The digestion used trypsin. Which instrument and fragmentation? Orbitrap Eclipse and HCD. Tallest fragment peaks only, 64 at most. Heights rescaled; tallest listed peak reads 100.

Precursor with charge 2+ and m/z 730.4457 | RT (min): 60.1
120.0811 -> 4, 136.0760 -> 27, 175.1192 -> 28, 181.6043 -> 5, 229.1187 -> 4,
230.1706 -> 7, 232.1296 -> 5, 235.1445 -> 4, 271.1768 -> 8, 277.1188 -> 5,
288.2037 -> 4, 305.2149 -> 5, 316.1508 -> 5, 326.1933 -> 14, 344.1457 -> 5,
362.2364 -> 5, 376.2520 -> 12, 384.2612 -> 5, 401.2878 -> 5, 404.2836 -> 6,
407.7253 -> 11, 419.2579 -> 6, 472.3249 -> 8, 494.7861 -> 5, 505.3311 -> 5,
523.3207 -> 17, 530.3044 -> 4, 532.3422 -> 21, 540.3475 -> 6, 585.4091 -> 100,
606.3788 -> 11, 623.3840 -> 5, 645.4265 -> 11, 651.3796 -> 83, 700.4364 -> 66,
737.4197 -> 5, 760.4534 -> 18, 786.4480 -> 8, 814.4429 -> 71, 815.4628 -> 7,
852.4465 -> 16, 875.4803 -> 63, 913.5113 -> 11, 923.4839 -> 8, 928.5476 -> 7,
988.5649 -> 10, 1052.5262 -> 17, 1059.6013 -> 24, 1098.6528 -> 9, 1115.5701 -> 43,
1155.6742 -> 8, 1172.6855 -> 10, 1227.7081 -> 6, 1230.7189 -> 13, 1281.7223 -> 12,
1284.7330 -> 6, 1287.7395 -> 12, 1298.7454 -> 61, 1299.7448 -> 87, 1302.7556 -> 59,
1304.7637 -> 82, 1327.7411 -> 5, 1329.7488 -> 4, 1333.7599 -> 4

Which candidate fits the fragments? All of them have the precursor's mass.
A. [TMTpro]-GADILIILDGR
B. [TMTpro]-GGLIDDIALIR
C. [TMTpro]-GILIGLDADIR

The peptide is [TMTpro]-GGLIDDIALIR (B). Matched b and y ion counts: 3 for A, 18 for B and 5 for C.

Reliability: 99%
Fragment matches:
- 175.1192: y1
- 288.2037: y2
- 401.2878: y3
- 472.3249: y4
- 585.4091: y5
- 700.4364: y6
- 815.4628: y7
- 928.5476: y8
- 1098.6528: y10
- 362.2364: b1
- 419.2579: b2
- 532.3422: b3
- 645.4265: b4
- 760.4534: b5
- 875.4803: b6
- 988.5649: b7
- 1059.6013: b8
- 1172.6855: b9
- 271.1768: y2-17
- 384.2612: y3-17
- 344.1457: int. IDD
- 305.2149: intact tag